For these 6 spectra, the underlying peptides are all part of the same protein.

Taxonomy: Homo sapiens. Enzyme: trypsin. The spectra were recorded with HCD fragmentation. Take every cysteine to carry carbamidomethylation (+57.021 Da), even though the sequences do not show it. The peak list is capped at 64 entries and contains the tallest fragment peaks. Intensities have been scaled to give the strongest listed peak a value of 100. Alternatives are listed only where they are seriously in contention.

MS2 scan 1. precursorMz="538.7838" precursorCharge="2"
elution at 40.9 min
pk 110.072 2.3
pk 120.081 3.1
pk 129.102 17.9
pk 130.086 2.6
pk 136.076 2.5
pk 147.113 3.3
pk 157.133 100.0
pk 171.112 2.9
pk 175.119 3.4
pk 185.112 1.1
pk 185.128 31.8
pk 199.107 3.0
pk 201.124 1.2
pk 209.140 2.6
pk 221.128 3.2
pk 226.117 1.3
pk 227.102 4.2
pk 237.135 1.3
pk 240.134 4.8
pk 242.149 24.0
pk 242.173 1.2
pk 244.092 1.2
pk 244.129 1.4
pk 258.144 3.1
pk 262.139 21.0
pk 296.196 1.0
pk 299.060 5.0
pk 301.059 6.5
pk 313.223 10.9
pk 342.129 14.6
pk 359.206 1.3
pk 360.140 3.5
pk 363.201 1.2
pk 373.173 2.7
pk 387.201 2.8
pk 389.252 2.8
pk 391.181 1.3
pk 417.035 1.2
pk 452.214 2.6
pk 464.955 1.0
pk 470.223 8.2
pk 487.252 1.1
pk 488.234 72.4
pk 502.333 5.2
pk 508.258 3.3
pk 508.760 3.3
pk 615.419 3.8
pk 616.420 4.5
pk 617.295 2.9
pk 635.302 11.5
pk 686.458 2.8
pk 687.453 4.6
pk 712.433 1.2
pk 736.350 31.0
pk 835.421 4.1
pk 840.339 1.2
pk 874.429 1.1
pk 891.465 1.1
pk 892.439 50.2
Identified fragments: y1 +K = 147.113, y2 +D = 262.139, y3 +Q[Deamidated] = 391.181, y4 +P = 488.234, y5 +F = 635.302, y6 +T = 736.350, y7 +V = 835.421, y8 +G = 892.439, b2 +AI = 185.128, b3 +G = 242.149, y1-H2O = 129.102, y1-NH3 = 130.086, y2-H2O = 244.129, y3-H2O = 373.173, y4-H2O = 470.223, y5-H2O = 617.295, y8-H2O = 874.429, a2 = 157.133, internal IG = 171.112, internal PQ[Deamidated]-CO = 199.107, internal VT = 201.124, internal PQ[Deamidated] = 227.102, internal GVT-H2O = 240.134, internal GVT = 258.144, internal PQ[Deamidated]D = 342.129, imm(F) = 120.081
Match: AIGVTFPQ[Deamidated]DK
Confidence in the match: confident
Other possibilities: nothing close

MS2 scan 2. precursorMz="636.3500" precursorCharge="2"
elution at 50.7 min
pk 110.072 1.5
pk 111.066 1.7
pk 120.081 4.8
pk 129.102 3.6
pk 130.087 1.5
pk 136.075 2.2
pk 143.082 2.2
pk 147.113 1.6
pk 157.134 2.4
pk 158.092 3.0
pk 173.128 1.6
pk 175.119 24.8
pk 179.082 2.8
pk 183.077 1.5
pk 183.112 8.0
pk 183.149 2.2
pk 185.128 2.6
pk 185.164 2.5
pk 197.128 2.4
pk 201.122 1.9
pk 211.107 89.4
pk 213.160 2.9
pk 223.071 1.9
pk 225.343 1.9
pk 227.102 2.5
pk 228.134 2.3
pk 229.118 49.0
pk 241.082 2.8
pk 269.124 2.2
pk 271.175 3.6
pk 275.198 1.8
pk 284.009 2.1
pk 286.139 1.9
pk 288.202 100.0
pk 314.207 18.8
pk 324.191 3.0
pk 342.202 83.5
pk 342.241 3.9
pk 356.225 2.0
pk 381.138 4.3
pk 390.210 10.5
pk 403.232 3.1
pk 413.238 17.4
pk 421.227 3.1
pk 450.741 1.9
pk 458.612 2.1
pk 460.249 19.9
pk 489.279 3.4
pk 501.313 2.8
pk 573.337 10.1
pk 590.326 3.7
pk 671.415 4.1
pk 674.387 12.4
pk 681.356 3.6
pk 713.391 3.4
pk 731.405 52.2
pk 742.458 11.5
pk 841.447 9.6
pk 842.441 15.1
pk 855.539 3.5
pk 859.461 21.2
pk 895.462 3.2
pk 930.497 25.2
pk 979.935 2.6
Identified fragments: y1 +R = 175.119, y2 +L = 288.202, y3 +D = 403.232, y4 +G = 460.249, y5 +L = 573.337, y6 +T = 674.387, y7 +G = 731.405, y8 +Q = 859.461, y9 +A = 930.497, b2 +[Acetyl]-SV = 229.118, b3 +L = 342.202, b4 +A = 413.238, y1-NH3 = 158.092, y2-NH3 = 271.175, y7-H2O = 713.391, y8-H2O = 841.447, y8-NH3 = 842.441, y8-H2O++ = 421.227, b2-H2O = 211.107, b3-H2O = 324.191, b7-H2O = 681.356, a2 = 201.122, a3 = 314.207, internal LA-CO = 157.134, internal LA = 185.128, internal VL-CO = 185.164, internal VL = 213.160, internal LGD = 286.139
Match: [Acetyl]-SVLAQGTLGDLR
Confidence in the match: confident
Other possibilities: nothing close

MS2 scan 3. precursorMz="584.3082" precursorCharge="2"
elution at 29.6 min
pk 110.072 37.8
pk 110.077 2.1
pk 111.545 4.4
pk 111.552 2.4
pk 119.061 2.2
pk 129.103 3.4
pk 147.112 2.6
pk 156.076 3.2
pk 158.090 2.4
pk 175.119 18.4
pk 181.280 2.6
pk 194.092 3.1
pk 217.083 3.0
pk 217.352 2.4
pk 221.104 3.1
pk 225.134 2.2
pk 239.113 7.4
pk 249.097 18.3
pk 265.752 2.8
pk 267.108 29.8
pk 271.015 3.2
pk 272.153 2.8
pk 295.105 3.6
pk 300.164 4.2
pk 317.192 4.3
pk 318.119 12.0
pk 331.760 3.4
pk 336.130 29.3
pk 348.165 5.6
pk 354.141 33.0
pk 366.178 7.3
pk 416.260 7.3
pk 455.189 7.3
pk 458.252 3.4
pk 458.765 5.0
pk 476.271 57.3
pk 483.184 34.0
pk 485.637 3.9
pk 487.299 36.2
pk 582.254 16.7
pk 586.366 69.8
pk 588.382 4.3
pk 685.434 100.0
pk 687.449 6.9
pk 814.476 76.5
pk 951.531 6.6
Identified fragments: y1 +R = 175.119, y3 +AA = 317.192, y4 +V = 416.260, y5 +A = 487.299, y6 +V = 586.366, y7 +V = 685.434, y8 +Q[Deamidated] = 814.476, y9 +H = 951.531, y9++ = 476.271, b2 +SE = 217.083, b3 +H = 354.141, b4 +Q[Deamidated] = 483.184, b5 +V = 582.254, y1-NH3 = 158.090, y3-NH3 = 300.164, b3-H2O = 336.130, a4 = 455.189, internal EH-CO = 239.113, internal EH-H2O = 249.097, internal EH = 267.108, internal HQ[Deamidated]V = 366.178, imm(H) = 110.072
Match: SEHQ[Deamidated]VVAVAAR
Confidence in the match: confident
Other possibilities: nothing close

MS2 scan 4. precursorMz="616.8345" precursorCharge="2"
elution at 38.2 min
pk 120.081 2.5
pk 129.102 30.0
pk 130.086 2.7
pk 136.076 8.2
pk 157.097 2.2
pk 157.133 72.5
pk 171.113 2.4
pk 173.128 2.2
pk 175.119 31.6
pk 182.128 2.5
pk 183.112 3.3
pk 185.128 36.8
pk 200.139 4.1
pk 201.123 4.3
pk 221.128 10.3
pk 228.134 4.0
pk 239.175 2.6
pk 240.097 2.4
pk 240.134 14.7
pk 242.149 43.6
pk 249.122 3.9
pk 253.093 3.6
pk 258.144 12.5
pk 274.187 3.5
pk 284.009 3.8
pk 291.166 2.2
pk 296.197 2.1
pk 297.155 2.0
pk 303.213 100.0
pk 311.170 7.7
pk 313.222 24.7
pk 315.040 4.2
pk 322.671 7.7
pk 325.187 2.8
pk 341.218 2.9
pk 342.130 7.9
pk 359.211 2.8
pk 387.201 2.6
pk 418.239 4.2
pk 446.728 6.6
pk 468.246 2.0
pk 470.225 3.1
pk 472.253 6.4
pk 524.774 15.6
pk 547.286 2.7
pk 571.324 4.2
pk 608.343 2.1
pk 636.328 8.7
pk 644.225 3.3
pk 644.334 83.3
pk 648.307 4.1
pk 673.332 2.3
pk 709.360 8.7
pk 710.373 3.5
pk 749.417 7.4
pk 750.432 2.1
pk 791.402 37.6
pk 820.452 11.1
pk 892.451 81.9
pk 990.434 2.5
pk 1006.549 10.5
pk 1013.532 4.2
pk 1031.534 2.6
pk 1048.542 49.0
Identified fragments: y1 +R = 175.119, y2 +K = 303.213, y3 +D = 418.239, y4 +Q[Deamidated] = 547.286, y5 +P = 644.334, y5++ = 322.671, y6 +F = 791.402, y7 +T = 892.451, y7++ = 446.728, y9 +GV = 1048.542, y9++ = 524.774, b2 +AI = 185.128, b3 +G = 242.149, b4 +V = 341.218, y6-H2O++ = 387.201, b6-H2O = 571.324, a2 = 157.133, a4 = 313.222, internal GV-CO = 129.102, internal GV = 157.097, internal IG = 171.113, internal VT-CO = 173.128, internal VT-H2O = 183.112, internal VT = 201.123, internal TF-CO = 221.128, internal GVT-H2O = 240.134, internal TF = 249.122, internal GVT = 258.144, internal PQ[Deamidated]D = 342.130, internal PQ[Deamidated]DK = 470.225, imm(F) = 120.081
Match: AIGVTFPQ[Deamidated]DKR
Confidence in the match: confident
Other possibilities: nothing close

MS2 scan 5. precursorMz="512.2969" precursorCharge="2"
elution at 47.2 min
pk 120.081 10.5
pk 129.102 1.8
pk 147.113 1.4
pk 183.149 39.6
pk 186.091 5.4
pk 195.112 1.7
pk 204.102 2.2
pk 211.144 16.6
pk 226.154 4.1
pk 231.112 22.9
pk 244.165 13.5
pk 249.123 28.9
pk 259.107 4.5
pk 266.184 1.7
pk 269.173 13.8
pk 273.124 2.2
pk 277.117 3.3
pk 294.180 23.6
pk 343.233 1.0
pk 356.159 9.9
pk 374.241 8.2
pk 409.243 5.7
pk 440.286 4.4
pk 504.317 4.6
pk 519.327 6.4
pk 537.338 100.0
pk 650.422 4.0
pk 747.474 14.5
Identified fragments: y1 +K = 147.113, y2 +P = 244.165, y3 +V = 343.233, y4 +P = 440.286, y5 +P = 537.338, y5++ = 269.173, y6 +L = 650.422, y7 +P = 747.474, y7++ = 374.241, b2 +EF = 277.117, y1-H2O = 129.102, y2-H2O = 226.154, b2-H2O = 259.107, b3-H2O = 356.159, a2 = 249.123, internal PL-CO = 183.149, internal PP = 195.112, internal PL = 211.144, internal PPV = 294.180, internal PLPPV = 504.317, imm(F) = 120.081
Match: EFPLPPVPK
Confidence in the match: confident
Other possibilities: nothing close

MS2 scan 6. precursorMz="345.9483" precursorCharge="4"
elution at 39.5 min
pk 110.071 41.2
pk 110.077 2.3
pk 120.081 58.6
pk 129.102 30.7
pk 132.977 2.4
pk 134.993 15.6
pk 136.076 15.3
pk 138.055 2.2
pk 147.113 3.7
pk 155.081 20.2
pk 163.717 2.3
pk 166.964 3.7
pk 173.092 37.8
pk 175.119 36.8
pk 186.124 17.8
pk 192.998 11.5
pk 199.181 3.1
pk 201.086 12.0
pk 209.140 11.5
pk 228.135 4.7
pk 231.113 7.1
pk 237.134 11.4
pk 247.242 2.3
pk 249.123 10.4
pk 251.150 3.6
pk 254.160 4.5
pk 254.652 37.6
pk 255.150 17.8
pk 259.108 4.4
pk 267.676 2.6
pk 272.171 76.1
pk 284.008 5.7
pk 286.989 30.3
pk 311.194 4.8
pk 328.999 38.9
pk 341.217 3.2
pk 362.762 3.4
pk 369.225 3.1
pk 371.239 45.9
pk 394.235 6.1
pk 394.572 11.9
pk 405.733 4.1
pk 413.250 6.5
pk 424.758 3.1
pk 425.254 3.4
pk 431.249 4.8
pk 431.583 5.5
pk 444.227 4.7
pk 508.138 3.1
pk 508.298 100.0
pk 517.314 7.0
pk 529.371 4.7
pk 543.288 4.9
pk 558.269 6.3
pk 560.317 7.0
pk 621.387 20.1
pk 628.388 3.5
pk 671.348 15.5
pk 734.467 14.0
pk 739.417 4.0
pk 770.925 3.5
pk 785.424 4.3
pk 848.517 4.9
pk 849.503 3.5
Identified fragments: y1 +R = 175.119, y2 +P = 272.171, y3 +V = 371.239, y3++ = 186.124, y4 +H = 508.298, y4++ = 254.652, y5 +I = 621.387, y5++ = 311.194, y6 +L = 734.467, y7 +N = 848.517, y7++ = 424.758, y9++ +GK = 517.314, y10+++ +F = 394.235, b2 +AE = 201.086, y2-H2O = 254.160, a2 = 173.092, internal HV-CO = 209.140, internal NL = 228.135, internal HV = 237.134, internal IH = 251.150, internal NLI = 341.217, internal GKNL = 413.250, imm(H) = 110.071, imm(F) = 120.081
Match: AEFGKNLIHVPR
Confidence in the match: confident
Other possibilities: nothing close

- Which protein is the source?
  Trans-1,2-dihydrobenzene-1,2-diol dehydrogenase (DHDH, Q9UQ10).

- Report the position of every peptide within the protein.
  SEHQVVAVAAR (27-37), SVLAQGTLGDLR (137-148), AEFGKNLIHVPR (152-163), EFPLPPVPK (267-275), AIGVTFPQDK (324-333), AIGVTFPQDKR (324-334).

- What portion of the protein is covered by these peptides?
  The peptides include 55 of the 334 residues of the protein (16%).